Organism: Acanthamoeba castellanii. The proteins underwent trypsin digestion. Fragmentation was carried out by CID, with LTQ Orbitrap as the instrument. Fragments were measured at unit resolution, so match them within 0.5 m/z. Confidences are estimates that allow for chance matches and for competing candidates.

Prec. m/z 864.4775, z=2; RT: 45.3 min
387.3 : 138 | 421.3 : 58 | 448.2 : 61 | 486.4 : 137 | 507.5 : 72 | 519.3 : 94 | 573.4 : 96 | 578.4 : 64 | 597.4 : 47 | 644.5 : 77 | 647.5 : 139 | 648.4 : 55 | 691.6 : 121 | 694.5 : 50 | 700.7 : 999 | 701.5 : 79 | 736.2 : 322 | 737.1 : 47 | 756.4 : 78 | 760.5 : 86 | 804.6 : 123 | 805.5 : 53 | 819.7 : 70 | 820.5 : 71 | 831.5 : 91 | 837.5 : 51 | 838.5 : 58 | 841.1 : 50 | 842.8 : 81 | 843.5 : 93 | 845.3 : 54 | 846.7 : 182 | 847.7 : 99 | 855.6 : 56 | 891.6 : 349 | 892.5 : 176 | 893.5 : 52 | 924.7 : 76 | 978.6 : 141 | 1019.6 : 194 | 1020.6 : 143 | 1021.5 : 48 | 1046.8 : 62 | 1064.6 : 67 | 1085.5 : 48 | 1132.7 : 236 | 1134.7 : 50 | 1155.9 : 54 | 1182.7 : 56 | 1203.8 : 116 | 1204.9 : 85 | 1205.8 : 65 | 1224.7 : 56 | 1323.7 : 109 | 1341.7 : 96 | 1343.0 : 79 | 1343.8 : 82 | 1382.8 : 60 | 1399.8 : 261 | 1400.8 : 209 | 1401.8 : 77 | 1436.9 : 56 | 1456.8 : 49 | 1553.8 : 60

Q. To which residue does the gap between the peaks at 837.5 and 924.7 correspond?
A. Here the gap is 87.2, a match for serine (S) with its residue mass of 87.0.

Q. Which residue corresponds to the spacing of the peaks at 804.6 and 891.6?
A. Peak-to-peak difference 87.0; matches serine (S), residue mass 87.0.

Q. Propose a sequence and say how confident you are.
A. ASVAPVALQSC[Carbamidomethyl]ASVIVR [very strong]

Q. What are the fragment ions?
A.
m/z 387.3: y3
m/z 486.4: y4
m/z 507.5: b6-H2O
m/z 573.4: y5
m/z 578.4: b7-H2O
m/z 644.5: y6
m/z 691.6: y13-H2O²⁺ or b8-H2O
m/z 700.7: y13²⁺
m/z 736.2: y14²⁺
m/z 804.6: y7
m/z 805.5: y7 iso1
m/z 820.5: b9-NH3
m/z 837.5: b9
m/z 855.6: prec-H2O²⁺
m/z 891.6: y8
m/z 892.5: y8 iso1
m/z 924.7: b10
m/z 1019.6: y9
m/z 1020.6: y9 iso1
m/z 1132.7: y10
m/z 1203.8: y11
m/z 1204.9: y11 iso1
m/z 1224.7: b13-H2O
m/z 1323.7: b14-H2O
m/z 1341.7: b14
m/z 1382.8: y13-NH3
m/z 1399.8: y13
m/z 1400.8: y13 iso1
m/z 1436.9: b15-H2O
m/z 1553.8: b16

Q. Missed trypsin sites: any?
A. It has none.

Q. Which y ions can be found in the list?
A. y3, y4, y5, y6, y7, y8, y9, y10, y11, y13 and y14.